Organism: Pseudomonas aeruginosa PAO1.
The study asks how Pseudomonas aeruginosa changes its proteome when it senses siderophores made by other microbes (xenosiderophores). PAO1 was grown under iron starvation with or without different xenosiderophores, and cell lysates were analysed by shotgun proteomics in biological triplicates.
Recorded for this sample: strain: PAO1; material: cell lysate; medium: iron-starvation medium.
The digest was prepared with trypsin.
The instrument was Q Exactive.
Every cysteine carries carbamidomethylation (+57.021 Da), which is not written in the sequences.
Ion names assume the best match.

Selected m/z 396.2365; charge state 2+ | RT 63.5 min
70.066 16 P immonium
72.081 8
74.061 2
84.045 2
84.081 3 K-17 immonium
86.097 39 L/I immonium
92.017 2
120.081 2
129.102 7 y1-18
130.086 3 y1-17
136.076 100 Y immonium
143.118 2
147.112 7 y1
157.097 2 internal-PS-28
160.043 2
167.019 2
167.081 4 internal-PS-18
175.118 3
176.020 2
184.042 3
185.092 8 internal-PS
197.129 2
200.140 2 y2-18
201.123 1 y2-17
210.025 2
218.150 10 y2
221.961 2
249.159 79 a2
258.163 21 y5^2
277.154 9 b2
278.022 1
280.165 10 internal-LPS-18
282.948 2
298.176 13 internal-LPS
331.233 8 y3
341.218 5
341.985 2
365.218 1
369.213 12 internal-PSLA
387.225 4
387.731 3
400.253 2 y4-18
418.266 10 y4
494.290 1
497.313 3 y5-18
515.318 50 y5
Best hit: YLPSLAK
Confidence in the match: almost certain
Mods: none | Share of listed intensity explained: 89% | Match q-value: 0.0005 | Observed mass: 790.458 Da | Residues whose order the peaks leave open: Y1-L2